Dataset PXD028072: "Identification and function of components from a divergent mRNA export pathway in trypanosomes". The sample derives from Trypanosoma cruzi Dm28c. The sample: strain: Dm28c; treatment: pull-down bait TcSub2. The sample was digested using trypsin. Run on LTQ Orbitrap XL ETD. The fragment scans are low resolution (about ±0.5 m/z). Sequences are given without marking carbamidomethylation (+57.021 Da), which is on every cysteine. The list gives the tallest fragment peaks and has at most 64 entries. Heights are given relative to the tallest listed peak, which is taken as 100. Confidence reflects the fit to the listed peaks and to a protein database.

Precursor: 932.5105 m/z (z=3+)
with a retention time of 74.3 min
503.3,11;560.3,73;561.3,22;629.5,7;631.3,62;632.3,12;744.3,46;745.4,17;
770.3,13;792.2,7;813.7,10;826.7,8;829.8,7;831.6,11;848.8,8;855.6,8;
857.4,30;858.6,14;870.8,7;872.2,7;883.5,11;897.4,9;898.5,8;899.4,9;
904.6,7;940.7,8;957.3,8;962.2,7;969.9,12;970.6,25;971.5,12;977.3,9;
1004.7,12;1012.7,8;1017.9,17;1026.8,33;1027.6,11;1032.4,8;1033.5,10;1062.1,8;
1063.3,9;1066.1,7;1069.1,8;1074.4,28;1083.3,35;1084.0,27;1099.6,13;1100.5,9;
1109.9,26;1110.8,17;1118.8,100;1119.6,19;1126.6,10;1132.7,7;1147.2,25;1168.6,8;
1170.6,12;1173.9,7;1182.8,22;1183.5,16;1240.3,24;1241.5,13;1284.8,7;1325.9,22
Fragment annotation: b23 2+ = 1118.8, y6 = 560.3, y7 = 631.3, y8 = 744.3, b22 2+ = 1083.3, b21 2+ = 1026.8, y9 = 857.4, b24 2+ = 1147.2, y10 = 970.6, b26 2+ = 1240.3, y6 isotope = 561.3, b25 2+ = 1182.8, y24 2+ = 1119.6, y8 isotope = 745.4, y9 isotope = 858.6, y11 = 1099.6, b7 = 770.3, y10 isotope = 971.5, y12 = 1170.6, b20 2+ = 969.9, y7 isotope = 632.3, y5 = 503.3, b17 2+ = 813.7, y11 isotope = 1100.5, y23 2+ = 1063.3, b18 2+ = 848.8, b10 = 1012.7, y20-H2O 2+ = 940.7, b19-H2O 2+ = 904.6
Assignment: TNKVDIVAGNIATGEAAAELILAGADGLK - 0.99
Modified residues: none
Formula: C121H207N33O42
Theoretical neutral mass: 2794.5076 Da
Precursor mass error: +0.7 ppm
Backbone bonds with an ion: 14 of 28
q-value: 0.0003
Neutral mass: 2794.510 Da
Residues whose order the peaks leave open: T1-D5, A8-N10, I11-A17, G27-K29